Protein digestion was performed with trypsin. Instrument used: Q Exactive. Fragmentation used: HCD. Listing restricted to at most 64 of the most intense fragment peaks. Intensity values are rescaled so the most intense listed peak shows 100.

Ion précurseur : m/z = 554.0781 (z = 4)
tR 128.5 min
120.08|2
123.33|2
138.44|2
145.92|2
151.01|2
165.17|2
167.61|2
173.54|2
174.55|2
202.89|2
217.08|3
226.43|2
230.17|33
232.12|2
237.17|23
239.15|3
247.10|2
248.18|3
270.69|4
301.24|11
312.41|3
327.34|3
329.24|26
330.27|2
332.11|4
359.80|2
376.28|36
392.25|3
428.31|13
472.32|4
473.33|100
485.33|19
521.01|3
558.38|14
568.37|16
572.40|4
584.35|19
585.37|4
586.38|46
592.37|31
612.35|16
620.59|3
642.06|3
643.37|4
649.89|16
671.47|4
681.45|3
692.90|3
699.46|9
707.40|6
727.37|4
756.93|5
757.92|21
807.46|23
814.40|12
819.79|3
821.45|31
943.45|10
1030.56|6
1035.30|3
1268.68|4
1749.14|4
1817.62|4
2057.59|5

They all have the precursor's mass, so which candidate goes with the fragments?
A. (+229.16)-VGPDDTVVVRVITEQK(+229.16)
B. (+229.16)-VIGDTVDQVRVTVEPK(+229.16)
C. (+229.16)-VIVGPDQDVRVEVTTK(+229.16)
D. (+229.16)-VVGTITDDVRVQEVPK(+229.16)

D, sequence (+229.16)-VVGTITDDVRVQEVPK(+229.16). Tally of matched b and y ions: 3 for A, 5 for B, 2 for C and 18 for D.

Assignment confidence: very strong
What each peak is: 217.08 = int. TD | 230.17 = tag ion | 237.17 = y2++ | 301.24 = a1 | 329.24 = b1 | 332.11 = int. TDD | 376.28 = y1 | 428.31 = b2 | 473.33 = y2 | 485.33 = b3 | 558.38 = a4 | 568.37 = b4-H2O | 572.40 = y3 | 586.38 = b4 | 592.37 = y8++ | 643.37 = b10++ | 649.89 = y9++ | 671.47 = a5 | 681.45 = b5-H2O | 692.90 = b11++ | 699.46 = b5 | 707.40 = y10++ | 756.93 = b12++ | 757.92 = y11++ | 821.45 = b13++ | 1030.56 = b8